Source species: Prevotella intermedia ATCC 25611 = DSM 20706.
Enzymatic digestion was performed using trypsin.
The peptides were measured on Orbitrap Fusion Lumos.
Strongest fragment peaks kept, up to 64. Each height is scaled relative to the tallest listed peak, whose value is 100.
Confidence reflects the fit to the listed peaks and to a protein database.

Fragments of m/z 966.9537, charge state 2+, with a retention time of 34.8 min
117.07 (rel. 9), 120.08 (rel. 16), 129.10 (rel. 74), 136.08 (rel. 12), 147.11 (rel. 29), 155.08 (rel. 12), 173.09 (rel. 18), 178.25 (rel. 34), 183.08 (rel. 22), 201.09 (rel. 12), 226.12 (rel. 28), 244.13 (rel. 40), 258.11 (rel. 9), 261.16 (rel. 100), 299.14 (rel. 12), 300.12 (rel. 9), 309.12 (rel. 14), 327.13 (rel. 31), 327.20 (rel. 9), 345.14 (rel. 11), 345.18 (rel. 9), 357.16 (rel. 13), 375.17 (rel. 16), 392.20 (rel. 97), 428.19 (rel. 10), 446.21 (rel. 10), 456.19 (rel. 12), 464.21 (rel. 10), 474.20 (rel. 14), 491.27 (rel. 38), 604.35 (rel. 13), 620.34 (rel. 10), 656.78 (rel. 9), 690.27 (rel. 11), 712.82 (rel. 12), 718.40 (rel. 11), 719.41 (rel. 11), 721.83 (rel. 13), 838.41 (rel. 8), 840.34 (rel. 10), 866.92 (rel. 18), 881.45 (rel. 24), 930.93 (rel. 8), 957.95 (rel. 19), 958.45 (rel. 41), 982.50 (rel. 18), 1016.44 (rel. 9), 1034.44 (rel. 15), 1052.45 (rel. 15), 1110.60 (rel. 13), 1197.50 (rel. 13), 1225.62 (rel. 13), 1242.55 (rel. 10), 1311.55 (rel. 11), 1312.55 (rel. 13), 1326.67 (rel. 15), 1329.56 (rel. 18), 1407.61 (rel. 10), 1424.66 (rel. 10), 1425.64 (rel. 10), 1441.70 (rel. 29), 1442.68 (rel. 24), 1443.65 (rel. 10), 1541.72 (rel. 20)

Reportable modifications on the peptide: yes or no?
No, there is none to report.

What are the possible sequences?
EAGSFDTDKTYNLVMNK (99%)

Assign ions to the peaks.
261.16,y(2)
392.20,y(3)
129.10,y(1)-18
958.45,prec-17^2+
244.13,y(2)-17
491.27,y(4)
327.13,b(4)-18
1441.70,y(12)
147.11,y(1)
881.45,y(7)
183.08,b(2)-18
1541.72,b(14)
957.95,prec-18^2+
982.50,y(8)
866.92,y(15)^2+
1329.56,b(12)
173.09,a(2)
120.08,imm(F)
375.17,y(3)-17
1034.44,b(10)-18
1326.67,y(11)
1052.45,b(10)
474.20,b(5)-18
604.35,y(5)
1225.62,y(10)
1312.55,b(12)-17
1110.60,y(9)
1197.50,b(11)-18
721.83,b(13)^2+
136.08,imm(Y)
712.82,b(13)-18^2+
201.09,b(2)
345.14,b(4)
1311.55,b(12)-18
690.27,b(7)-18
718.40,y(6)
1424.66,y(12)-17
656.78,b(12)-17^2+
345.18,TDK internal
258.11,b(3)
327.20,NLV internal
838.41,y(14)^2+

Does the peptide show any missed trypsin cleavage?
1 skipped, after K9.

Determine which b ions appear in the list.
b2, b3, b4, b10, b12, b13 and b14.

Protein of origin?
Uncharacterized protein (CTM46_09460, A0A2D3LMC5), residues 913 to 929; the same sequence is also encoded elsewhere (other genes: 13).